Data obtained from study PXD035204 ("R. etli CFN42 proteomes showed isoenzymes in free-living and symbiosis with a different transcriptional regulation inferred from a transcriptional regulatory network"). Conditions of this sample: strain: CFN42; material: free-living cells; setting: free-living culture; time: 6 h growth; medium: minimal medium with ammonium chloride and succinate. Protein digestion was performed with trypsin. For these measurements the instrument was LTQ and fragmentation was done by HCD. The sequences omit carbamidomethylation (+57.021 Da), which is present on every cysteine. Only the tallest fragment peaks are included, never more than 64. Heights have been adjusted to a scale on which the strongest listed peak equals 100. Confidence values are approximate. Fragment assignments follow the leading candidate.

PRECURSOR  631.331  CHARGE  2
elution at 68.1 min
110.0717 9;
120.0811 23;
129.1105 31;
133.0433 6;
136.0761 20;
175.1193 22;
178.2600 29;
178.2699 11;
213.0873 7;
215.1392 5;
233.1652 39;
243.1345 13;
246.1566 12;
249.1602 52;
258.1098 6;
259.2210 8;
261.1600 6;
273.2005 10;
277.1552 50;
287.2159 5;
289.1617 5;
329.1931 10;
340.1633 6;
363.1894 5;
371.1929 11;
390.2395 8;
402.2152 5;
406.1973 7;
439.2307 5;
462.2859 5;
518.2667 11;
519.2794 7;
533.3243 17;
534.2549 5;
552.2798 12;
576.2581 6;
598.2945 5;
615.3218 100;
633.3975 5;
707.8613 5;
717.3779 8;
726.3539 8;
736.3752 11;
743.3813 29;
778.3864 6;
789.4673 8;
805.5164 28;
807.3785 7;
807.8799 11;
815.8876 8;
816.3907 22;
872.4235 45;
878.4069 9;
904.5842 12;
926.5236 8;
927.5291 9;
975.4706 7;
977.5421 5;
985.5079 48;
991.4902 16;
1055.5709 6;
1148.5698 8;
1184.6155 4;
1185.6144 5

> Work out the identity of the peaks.
175.1193 [y1 +R], 518.2667 [y5], 615.3218 [y6 +P], 743.3813 [y7 +Q], 872.4235 [y8 +E], 985.5079 [y9 +L], 1148.5698 [y10 +Y], 277.1552 [b2 +IY], 390.2395 [b3 +L], 519.2794 [b4 +E], 598.2945 [y6-NH3], 726.3539 [y7-NH3], 363.1894 [y7-H2O++], 249.1602 [a2], 215.1392 [LE-CO internal], 243.1345 [LE internal], 258.1098 [EQ internal], 340.1633 [PGAN internal], 371.1929 [LEQ internal], 406.1973 [YLE internal], 534.2549 [YLEQ internal], 136.0761 [Imm-Y]

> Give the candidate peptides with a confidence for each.
1) IYLEQPGANTR (99%)

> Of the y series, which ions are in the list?
y1, y5, y6, y7, y8, y9 and y10.